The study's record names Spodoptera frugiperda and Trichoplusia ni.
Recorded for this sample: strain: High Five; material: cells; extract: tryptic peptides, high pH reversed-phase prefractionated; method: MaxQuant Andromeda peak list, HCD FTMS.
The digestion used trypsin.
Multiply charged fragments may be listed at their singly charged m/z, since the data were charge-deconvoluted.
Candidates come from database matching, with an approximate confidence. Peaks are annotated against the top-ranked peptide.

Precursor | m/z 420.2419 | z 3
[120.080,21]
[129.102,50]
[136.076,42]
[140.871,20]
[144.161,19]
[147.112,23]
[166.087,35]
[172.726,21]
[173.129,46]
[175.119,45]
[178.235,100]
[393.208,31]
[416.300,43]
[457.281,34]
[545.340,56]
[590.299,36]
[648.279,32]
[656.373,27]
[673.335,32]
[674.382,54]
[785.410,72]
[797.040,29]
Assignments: 147.112 [y1 +K]; 416.300 [y3 +IR]; 545.340 [y4 +E]; 674.382 [y5 +E]; 457.281 [b4]; 129.102 [y1-H2O]; 656.373 [y5-H2O]; 785.410 [y6-NH3]; 393.208 [y6-NH3 2+]; 120.080 [b2-H2O 2+]
Peptide call: KQSLQEEIRK
Certainty: secure
Modifications: none
Formula: C53H95N17O18
Intensity explained: 47%
Cleavages seen: 5 of 9
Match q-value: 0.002
Neutral mass: 1257.704 Da
Residues the ladder does not order: K1-L4, I8-R9